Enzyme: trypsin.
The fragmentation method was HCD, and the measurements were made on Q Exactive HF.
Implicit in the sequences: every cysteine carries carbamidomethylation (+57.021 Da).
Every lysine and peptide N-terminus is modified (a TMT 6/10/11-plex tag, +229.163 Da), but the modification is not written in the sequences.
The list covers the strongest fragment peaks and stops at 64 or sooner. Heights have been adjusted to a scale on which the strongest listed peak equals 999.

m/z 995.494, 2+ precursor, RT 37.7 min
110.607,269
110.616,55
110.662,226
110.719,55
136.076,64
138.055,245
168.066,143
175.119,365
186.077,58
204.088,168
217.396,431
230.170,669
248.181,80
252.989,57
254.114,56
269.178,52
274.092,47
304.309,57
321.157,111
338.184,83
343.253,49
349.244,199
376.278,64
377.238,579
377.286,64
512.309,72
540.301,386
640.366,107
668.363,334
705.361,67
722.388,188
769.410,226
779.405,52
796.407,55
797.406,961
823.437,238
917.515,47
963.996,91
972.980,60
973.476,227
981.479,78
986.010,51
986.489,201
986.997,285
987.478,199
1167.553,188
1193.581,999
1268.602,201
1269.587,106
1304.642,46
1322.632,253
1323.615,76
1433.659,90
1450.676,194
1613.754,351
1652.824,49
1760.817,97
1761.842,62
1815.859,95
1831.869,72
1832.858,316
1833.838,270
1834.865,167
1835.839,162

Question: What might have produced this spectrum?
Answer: FYQEPSGETPSSLYR
P(correct): 0.99

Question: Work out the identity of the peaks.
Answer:
136.076 Y immonium
175.119 y1
230.170 tag ion
321.157 y2-NH3
338.184 y2
349.244 a1
377.238 b1
512.309 a2
540.301 b2
640.366 a3
668.363 b3
705.361 y6-NH3
722.388 y6
769.410 a4
779.405 b4-H2O
797.406 b4
823.437 y7
981.479 b6
986.489 parent-H2O++
986.997 parent-NH3++
1167.553 b8
1193.581 y11
1268.602 b9
1322.632 y12
1433.659 y13-NH3
1450.676 y13
1613.754 y14
1652.824 b13
1815.859 b14

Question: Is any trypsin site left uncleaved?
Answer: There are none.

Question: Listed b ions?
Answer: b1, b2, b3, b4, b6, b8, b9, b13 and b14.

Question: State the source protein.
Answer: THO complex subunit 2 (Thoc2, A0A0G2K8V3), residues 254 to 268 (not unique: other genes encoding it, 1).

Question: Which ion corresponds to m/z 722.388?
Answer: The peak at m/z 722.388 is y6: the last 6 residues (PSSLYR), charge 1+.